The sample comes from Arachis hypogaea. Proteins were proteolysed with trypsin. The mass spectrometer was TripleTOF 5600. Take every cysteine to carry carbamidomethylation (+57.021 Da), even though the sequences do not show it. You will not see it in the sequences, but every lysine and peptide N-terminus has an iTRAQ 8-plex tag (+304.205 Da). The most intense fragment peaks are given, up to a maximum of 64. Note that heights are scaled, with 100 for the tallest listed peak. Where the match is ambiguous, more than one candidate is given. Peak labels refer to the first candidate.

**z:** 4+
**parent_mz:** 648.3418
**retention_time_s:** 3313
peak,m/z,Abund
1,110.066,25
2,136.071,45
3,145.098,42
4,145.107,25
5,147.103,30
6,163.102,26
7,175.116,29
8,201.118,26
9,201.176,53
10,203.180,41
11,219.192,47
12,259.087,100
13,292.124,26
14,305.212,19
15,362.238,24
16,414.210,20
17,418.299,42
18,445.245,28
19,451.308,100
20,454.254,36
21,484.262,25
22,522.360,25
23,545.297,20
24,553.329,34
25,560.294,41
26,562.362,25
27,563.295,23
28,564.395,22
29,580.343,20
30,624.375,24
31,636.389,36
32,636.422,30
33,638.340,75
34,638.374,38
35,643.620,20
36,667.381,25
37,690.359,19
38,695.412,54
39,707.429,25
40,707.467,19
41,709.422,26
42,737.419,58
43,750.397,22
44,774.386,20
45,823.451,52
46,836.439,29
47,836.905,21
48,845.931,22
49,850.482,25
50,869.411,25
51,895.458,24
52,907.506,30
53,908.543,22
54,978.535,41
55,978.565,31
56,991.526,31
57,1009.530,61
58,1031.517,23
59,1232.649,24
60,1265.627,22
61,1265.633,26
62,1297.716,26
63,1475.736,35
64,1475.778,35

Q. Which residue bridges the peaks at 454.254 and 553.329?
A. With a residue mass of 99.068, valine (V) matches the gap of 99.075.

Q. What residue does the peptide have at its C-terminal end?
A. Arginine (R)

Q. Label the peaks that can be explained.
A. 175.116 = y1 +R, 454.254 = y4 +HAA, 553.329 = y5 +V, 823.451 = y8 +QAA, 1009.530 = y10 +DA, 1265.633 = y14, 362.238 = b1 +G, 638.340 = b3 +FE, 737.419 = b4 +V, 850.482 = b5 +I, 907.506 = b6 +G, 978.565 = b7 +A, 991.526 = y10-H2O, 560.294 = y12-H2O++, 709.422 = a4, 305.212 = intact tag

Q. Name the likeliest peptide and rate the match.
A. GFEVIGALAYGAGADAQAAVHAAR
Confidence: very strong, 99%